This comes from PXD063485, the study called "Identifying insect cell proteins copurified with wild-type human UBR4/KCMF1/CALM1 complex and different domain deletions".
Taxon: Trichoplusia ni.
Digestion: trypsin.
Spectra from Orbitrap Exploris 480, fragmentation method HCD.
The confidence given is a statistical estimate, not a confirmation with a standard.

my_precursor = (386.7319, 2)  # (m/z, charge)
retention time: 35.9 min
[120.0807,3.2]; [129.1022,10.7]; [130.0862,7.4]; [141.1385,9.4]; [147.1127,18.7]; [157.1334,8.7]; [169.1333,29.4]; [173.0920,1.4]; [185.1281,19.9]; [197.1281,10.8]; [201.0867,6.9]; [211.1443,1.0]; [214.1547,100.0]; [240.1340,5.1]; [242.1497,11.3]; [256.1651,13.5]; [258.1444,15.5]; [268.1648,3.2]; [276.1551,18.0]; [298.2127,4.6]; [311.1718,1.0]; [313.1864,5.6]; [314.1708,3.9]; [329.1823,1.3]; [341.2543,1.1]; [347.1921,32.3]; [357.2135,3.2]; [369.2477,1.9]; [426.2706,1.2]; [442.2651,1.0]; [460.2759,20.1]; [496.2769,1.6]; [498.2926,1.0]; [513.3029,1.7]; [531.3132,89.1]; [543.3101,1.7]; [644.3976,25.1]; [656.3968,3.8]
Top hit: (+57.02)-ALALAEK (confidence 85%)
Mods: carbamidomethylation on the N-terminus
Calculated mass: 771.4491 Da
Precursor error: +0.2 ppm
Bond coverage: 6 of 6
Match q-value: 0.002
Protein: 60S ribosomal protein L4 (LOC113508986, A0A7E5X5U8)
Organism: Trichoplusia ni
Stretches of unproven order: none
What each peak is: 129.1022 (y1-18); 130.0862 (y1-17); 147.1127 (y1); 157.1334 (internal-LA-28); 173.0920 (internal-AE-28); 185.1281 (internal-LA); 201.0867 (internal-AE); 214.1547 (a2); 242.1497 (b2); 256.1651 (internal-ALA); 258.1444 (y2-18); 276.1551 (y2); 298.2127 (internal-LAL); 313.1864 (b3); 314.1708 (internal-LAE); 329.1823 (y3-18); 347.1921 (y3); 369.2477 (internal-LALA); 426.2706 (b4); 442.2651 (y4-18); 460.2759 (y4); 513.3029 (y5-18); 531.3132 (y5); 644.3976 (y6)